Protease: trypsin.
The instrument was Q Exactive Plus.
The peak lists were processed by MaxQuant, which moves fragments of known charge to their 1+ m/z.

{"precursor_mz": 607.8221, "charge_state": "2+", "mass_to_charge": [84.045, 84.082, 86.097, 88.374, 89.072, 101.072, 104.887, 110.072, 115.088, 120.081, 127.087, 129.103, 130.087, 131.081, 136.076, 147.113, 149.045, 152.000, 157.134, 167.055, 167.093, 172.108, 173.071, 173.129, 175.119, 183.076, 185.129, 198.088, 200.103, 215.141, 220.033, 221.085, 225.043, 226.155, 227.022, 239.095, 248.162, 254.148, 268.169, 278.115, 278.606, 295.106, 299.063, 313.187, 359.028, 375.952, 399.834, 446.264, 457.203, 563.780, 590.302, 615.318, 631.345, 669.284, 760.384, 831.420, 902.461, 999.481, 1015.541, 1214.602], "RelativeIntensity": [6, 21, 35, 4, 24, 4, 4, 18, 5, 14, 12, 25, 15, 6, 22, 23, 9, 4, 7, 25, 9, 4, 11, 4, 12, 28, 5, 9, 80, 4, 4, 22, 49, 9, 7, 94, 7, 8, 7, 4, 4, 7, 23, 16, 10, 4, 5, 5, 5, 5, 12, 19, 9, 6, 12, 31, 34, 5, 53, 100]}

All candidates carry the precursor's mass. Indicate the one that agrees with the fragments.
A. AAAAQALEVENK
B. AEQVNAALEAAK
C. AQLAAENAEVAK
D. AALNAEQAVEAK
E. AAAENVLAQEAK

Option C: AQLAAENAEVAK.

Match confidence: 0.99
Annotated peaks:
  147.113 y1
  446.264 y4
  631.345 y6
  760.384 y7
  831.420 y8
  902.461 y9
  1015.541 y10
  200.103 b2
  313.187 b3
  129.103 y1-H2O
  130.087 y1-NH3
  183.076 b2-NH3
  172.108 a2
  84.045 imm(E-H2O)
  84.082 imm(K-NH3)
  86.097 imm(L/I)
  101.072 imm(Q)